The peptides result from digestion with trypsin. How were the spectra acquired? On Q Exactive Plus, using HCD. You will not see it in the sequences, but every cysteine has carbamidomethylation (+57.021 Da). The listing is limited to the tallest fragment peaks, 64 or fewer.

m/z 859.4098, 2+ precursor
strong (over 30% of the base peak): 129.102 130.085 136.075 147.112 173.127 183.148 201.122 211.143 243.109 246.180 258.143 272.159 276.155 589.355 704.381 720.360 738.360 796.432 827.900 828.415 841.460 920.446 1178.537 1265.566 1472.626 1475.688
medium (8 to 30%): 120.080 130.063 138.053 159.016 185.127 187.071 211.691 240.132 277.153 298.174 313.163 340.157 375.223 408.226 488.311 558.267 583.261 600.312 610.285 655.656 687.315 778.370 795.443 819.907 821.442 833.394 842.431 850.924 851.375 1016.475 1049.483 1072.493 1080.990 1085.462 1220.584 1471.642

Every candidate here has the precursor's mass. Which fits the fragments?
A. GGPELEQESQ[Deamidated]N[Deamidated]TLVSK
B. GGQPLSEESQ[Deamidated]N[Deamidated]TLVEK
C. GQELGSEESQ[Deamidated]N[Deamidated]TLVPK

B fits best. b and y ions with a match: 2 for A, 14 for B and 1 for C.

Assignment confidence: 0.98
Annotation:
ion	m/z
y1-H2O	129.102
y1-NH3	130.085
y1	147.112
b3	243.109
y2-H2O	258.143
y2	276.155
internal PLS	298.174
b4	340.157
y3	375.223
y4	488.311
y5	589.355
y6	704.381
y13^2+	738.360
y8	920.446
y9	1049.483
y10	1178.537
y11	1265.566
y13	1475.688